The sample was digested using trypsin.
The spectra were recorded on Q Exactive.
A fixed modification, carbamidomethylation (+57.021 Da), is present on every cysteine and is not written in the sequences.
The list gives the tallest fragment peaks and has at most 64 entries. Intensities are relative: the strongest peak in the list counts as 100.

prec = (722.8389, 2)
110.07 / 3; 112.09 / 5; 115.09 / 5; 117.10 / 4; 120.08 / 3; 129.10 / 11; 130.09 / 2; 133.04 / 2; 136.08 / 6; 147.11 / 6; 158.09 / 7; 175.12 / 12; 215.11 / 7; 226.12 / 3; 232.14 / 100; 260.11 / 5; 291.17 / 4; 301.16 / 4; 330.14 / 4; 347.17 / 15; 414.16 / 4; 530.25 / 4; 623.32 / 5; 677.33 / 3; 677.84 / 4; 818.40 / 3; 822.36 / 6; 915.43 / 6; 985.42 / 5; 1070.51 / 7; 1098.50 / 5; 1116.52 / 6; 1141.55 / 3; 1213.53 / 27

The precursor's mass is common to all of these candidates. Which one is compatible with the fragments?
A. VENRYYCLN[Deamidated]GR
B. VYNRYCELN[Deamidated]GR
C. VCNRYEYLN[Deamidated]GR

Selected: C, VCNRYEYLN[Deamidated]GR. Count of matched b and y ions: 6 for A, 6 for B and 11 for C.

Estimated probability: 0.99
Ion assignments: 112.09: immonium R-NH3, 133.04: immonium C(cam), 136.08: immonium Y, 158.09: y1-NH3, 175.12: y1, 215.11: y2-NH3, 232.14: y2, 260.11: b2, 330.14: y3-NH3, 347.17: y3, 530.25: b4, 623.32: y5, 822.36: b6, 915.43: y7, 985.42: b7, 1070.51: a8, 1098.50: b8, 1213.53: b9